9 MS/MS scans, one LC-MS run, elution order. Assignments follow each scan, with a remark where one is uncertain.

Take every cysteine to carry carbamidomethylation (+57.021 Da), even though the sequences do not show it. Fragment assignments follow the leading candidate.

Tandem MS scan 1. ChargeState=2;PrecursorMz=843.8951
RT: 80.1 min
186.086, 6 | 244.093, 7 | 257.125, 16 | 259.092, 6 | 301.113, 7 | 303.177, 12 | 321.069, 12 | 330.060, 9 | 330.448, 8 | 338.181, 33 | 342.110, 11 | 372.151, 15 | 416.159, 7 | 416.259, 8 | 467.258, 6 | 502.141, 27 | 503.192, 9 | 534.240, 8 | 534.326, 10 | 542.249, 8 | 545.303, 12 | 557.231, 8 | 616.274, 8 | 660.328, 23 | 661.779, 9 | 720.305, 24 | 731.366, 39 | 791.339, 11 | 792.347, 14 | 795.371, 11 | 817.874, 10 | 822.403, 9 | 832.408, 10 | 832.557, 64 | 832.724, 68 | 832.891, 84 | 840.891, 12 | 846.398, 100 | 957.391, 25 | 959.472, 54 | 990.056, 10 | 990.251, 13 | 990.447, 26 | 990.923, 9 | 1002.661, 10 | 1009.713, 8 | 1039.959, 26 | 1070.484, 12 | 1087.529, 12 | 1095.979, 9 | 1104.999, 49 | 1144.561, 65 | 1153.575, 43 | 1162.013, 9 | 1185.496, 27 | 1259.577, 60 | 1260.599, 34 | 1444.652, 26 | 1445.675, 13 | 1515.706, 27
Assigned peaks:
303.18,y2
416.26,y3
545.30,y4
660.33,y5
731.37,y6
846.40,y7
959.47,y8
1087.53,y9
1144.56,y10
1259.58,y11
1444.65,y13
1515.71,y14
542.25,b6
822.40,b9-H2O
257.13,int. AGQ
301.11,int. GQD
372.15,int. AGQD
Interpretation: AVAGQDGQIDADELQR at M+1
Assignment confidence: 0.90
Taxon: Homo sapiens
Residues whose order the peaks leave open: A1-V2, G4-Q5, Q15-R16

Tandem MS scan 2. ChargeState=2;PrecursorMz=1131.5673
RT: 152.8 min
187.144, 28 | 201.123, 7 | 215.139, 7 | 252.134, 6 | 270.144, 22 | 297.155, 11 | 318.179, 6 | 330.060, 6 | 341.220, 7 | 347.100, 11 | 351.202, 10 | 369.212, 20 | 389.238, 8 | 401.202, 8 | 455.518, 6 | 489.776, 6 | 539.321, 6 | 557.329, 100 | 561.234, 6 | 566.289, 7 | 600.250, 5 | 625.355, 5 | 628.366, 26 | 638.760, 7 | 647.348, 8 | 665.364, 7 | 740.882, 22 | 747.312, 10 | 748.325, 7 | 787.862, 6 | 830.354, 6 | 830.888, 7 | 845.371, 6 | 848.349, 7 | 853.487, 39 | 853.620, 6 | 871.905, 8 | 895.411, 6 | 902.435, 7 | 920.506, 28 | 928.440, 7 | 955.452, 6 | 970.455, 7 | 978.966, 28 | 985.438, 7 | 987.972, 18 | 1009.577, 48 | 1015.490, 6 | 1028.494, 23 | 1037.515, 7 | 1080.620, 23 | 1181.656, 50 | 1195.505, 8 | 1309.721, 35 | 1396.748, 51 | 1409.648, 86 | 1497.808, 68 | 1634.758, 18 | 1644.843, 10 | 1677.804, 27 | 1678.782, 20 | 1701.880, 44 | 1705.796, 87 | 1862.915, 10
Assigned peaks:
389.24,y4
557.33,y6
628.37,y7
853.49,y9
1009.58,y10
1080.62,y11
1181.66,y12
1309.72,y13
1396.75,y14
1497.81,y15
1701.88,y17
215.14,b2
401.20,b4
561.23,b5
1409.65,b13
1634.76,b15
1705.80,b16
987.97,b19^2
1037.52,b20^2
539.32,y6-H2O
740.88,y15-NH3^2
1015.49,y20-H2O^2
600.25,b6-H2O
747.31,b7-H2O
848.35,b8-H2O
928.44,b18-H2O^2
978.97,b19-H2O^2
1028.49,b20-H2O^2
187.14,a2
1677.80,a16
201.12,int. TV
252.13,int. PAT-H2O
270.14,int. PAT
297.16,int. PQA
347.10,int. GEC
369.21,int. PATV
Interpretation: TLGECGFTSQTARPQAPATVGL
Assignment confidence: 0.99
Taxon: Homo sapiens
Residues whose order the peaks leave open: T1-L2, G3-E4, G6-F7, P14-Q15, P17-A18, G21-L22

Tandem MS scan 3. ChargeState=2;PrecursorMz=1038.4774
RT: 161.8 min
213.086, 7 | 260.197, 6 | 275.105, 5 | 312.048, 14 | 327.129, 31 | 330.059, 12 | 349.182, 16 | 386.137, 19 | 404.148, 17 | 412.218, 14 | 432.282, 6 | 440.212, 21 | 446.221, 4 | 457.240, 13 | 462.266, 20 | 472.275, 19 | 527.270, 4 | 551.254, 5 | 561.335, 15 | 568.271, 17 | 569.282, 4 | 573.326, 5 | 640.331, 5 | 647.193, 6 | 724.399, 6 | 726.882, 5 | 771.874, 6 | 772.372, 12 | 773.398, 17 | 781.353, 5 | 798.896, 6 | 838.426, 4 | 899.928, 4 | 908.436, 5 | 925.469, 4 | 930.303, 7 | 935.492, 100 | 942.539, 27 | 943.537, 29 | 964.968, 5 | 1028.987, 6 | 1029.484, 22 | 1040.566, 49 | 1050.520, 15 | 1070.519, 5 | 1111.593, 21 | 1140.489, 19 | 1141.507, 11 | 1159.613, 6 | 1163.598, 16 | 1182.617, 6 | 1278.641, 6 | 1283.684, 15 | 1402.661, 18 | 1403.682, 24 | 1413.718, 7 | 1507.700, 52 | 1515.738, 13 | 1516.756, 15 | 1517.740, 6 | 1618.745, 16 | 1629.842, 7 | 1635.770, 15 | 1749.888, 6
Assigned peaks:
349.18,y3
462.27,y4
561.34,y5
724.40,y6
935.49,y8
1050.52,y9
1163.60,y10
1278.64,y11
1507.70,y14
1635.77,y15
213.09,b2
327.13,b3
440.21,b4
568.27,b5
1140.49,b11
1618.75,y15-NH3
412.22,a4
1028.99,parent-H2O^2
1029.48,parent-H2O^2 M+1
Interpretation: PDNLQGGDDLDPNYVLSSR at M+1
Assignment confidence: 0.90
Taxon: Homo sapiens
Residues whose order the peaks leave open: P1-D2, G6-D8, P12-N13, S17-R19

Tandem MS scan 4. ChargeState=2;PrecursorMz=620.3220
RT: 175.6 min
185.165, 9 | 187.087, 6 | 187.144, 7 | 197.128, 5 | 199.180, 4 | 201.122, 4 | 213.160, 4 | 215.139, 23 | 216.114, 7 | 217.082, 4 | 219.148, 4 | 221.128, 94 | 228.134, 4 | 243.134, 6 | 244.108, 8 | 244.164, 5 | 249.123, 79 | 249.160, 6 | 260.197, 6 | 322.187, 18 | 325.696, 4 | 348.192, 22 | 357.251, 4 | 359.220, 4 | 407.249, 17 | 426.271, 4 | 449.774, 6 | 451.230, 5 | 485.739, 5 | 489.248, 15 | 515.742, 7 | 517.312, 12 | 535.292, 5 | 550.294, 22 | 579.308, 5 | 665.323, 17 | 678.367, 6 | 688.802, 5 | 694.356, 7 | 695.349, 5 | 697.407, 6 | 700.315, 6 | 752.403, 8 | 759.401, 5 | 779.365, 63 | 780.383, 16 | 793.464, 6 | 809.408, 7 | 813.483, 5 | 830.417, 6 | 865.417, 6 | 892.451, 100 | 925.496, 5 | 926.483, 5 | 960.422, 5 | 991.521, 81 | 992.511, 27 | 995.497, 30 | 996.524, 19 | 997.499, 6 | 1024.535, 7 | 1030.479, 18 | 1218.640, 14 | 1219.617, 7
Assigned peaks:
322.19,y2
451.23,y3
550.29,y4
665.32,y5
779.37,y6
892.45,y7
991.52,y8
249.12,b2
348.19,b3
221.13,a2
185.17,int. VL-CO
213.16,int. VL
228.13,int. LN
Interpretation: TFVLNDVEFR
Assignment confidence: 0.99
Taxon: Homo sapiens
Residues whose order the peaks leave open: T1-F2, F9-R10

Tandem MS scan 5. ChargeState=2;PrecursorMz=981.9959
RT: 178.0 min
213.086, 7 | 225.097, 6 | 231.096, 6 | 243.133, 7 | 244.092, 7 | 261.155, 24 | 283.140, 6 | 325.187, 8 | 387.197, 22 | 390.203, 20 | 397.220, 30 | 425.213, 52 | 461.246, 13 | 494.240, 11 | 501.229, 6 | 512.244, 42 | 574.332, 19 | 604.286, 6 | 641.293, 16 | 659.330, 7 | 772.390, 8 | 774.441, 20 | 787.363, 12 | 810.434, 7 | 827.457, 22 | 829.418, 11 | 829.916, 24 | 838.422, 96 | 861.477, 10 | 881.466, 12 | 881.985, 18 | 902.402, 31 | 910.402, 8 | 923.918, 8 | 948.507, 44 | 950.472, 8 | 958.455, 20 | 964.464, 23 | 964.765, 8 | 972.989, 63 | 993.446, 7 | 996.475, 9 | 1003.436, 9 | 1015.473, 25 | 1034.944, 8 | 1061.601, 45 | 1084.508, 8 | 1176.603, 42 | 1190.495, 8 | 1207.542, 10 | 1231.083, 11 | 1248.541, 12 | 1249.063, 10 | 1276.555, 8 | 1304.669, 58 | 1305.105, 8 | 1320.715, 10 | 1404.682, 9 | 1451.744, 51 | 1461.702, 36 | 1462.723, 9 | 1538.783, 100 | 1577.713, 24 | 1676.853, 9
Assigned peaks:
390.20,y3
461.25,y4
574.33,y5
774.44,y7
861.48,y8
948.51,y9
1061.60,y10
1176.60,y11
1304.67,y12
1451.74,y13
1538.78,y14
838.42,y15^2
425.21,b4
512.24,b5
787.36,b7
902.40,b8
1015.47,b9
829.42,y15-H2O^2
829.92,y15-NH3^2
494.24,b5-H2O
641.29,b6-H2O
1084.51,b10-H2O
397.22,a4
972.99,parent-H2O^2
225.10,int. HS
244.09,int. QD
Interpretation: SSIHSFQDLSSSILAQSR
Assignment confidence: 0.99
Taxon: Homo sapiens
Residues whose order the peaks leave open: S1-I3, S12-I13, Q16-R18

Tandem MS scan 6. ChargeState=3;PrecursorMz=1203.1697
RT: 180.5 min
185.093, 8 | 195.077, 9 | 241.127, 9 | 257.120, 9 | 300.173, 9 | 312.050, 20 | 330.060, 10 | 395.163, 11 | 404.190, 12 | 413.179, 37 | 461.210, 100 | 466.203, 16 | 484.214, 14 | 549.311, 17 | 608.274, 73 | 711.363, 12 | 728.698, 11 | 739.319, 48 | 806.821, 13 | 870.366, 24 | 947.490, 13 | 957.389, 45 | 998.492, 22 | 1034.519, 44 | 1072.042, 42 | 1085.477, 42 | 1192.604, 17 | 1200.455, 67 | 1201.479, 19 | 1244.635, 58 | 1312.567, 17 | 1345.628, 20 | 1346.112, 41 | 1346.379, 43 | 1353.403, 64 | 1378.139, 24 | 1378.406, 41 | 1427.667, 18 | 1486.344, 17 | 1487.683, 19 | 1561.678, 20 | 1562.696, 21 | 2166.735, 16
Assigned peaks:
404.19,y3
461.21,y4
608.27,y5
739.32,y6
870.37,y7
957.39,y8
1200.46,y10
549.31,b5
1034.52,b9
1244.64,b11
Interpretation: LLANHPLDCPICDQGGECDLQDQSMMFGNDR at M+1
Assignment confidence: 0.40
Not ruled out: LLANHPLDCPICDQ[Deamidated]GGECDLQDQSMMFGNDR (0.20); LLANHPLDCPICDQGGECDLQ[Deamidated]DQSMMFGNDR (0.20); LLANHPLDCPICDQGGECDLQDQ[Deamidated]SMMFGNDR (0.10)
Taxon: Homo sapiens

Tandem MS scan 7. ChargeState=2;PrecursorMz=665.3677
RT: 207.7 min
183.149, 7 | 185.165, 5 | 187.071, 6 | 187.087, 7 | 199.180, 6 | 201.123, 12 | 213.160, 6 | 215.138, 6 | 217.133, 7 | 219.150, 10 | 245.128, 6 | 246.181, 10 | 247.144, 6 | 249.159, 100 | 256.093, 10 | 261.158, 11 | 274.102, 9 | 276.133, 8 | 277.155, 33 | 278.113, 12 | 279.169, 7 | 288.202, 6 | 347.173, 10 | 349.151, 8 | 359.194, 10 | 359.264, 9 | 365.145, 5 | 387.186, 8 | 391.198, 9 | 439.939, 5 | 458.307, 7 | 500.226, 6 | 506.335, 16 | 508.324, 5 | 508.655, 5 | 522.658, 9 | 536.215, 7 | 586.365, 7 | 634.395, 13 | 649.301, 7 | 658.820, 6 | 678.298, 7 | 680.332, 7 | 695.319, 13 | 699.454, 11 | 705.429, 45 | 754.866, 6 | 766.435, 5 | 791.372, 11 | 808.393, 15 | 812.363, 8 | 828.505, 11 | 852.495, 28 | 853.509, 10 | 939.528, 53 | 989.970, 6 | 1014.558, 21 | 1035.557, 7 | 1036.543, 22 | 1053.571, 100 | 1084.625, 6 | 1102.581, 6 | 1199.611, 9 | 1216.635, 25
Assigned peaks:
246.18,y2
359.26,y3
506.34,y4
634.40,y5
705.43,y6
852.50,y7
939.53,y8
1053.57,y9
1216.64,y10
277.16,b2
391.20,b3
1035.56,y9-H2O
1036.54,y9-NH3
1199.61,y10-NH3
249.16,a2
185.17,int. LV-CO
213.16,int. LV
261.16,int. FL
276.13,int. QF
278.11,int. YN
347.17,int. FAQ
349.15,int. NSF
365.15,int. YNS
Interpretation: IYNSFAQFLVK
Assignment confidence: 0.99
Taxon: Homo sapiens
Residues whose order the peaks leave open: V10-K11

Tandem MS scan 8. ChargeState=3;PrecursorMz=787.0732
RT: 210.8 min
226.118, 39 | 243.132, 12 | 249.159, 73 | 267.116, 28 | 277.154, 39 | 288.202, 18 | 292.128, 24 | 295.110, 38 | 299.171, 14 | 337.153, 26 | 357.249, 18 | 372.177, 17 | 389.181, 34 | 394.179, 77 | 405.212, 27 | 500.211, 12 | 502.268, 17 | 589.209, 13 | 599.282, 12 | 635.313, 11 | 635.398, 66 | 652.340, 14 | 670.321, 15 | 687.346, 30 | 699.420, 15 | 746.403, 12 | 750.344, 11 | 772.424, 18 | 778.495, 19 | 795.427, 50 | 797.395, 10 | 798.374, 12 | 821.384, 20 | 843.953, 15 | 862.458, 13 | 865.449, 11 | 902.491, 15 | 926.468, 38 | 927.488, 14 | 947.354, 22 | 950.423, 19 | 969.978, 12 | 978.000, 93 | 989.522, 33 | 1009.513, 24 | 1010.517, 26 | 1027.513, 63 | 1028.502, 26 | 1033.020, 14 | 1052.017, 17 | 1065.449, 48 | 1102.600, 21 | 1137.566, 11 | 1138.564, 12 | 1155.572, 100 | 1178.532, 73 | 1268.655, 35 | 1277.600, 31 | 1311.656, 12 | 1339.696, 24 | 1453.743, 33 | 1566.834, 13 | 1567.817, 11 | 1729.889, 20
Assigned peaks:
288.20,y2
635.40,y5
795.43,y6
926.47,y7
1027.51,y8
1155.57,y9
1268.66,y10
1339.70,y11
1453.74,y12
1566.83,y13
1729.89,y14
865.45,y14^2
978.00,y16^2
652.34,y16^3
277.15,b2
405.21,b3
502.27,b4
1009.51,y8-H2O
1137.57,y9-H2O
1033.02,y17-H2O^2
249.16,a2
226.12,int. QP
292.13,int. YQ
299.17,int. LNA
389.18,int. YQP
687.35,int. PQYLNA
1010.52,y8-H2O M+1
1138.56,y9-H2O M+1
Interpretation: LYQPQYLNAIQTMCPHILR
Assignment confidence: 0.99
Taxon: Homo sapiens
Residues whose order the peaks leave open: L1-Y2, P15-I17, L18-R19

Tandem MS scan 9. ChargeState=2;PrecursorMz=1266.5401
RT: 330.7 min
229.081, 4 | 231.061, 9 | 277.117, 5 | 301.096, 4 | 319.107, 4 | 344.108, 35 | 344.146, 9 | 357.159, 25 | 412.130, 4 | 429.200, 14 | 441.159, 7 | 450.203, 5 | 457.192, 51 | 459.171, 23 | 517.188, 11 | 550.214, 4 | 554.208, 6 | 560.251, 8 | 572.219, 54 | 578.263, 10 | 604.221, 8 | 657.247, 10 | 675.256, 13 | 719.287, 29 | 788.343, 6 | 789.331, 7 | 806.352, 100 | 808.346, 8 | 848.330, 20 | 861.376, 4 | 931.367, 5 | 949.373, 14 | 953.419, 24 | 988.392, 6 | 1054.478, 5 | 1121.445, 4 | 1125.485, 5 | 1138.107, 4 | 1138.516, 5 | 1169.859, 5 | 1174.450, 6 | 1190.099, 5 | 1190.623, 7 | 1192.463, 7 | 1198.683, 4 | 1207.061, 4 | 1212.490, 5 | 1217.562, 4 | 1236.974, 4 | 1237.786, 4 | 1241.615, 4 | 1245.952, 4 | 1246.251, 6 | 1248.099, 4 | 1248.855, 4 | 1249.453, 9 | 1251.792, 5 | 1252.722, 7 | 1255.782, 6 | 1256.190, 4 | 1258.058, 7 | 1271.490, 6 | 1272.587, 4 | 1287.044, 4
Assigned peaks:
450.20,y4
578.26,y5
806.35,y7
953.42,y8
1054.48,y9
229.08,b2
344.11,b3
457.19,b4
572.22,b5
719.29,b6
848.33,b7
949.37,b8
1192.46,b11
560.25,y5-H2O
788.34,y7-H2O
789.33,y7-NH3
554.21,b5-H2O
931.37,b8-H2O
988.39,b9-H2O
1174.45,b11-H2O
429.20,a4
231.06,int. DD
277.12,int. FE
301.10,int. CSA-H2O
319.11,int. CSA
344.15,int. DDL
357.16,int. PMQ
459.17,int. DDLD
517.19,int. PMQC
604.22,int. PMQCS
675.26,int. PMQCSA
Interpretation: [Acetyl]-ADDLDFETGDAGASATFPMQCSAL
Assignment confidence: 0.99
Residues whose order the peaks leave open: A1-D2, G9-A11, G12-A15, P18-M19, C21-L24

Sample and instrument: This sample is of Homo sapiens origin. Conditions of this sample: material: cell lysate tryptic digest; method: 1D RP UHPLC-MS/MS, 360 min gradient. MS2 fragmentation method: HCD.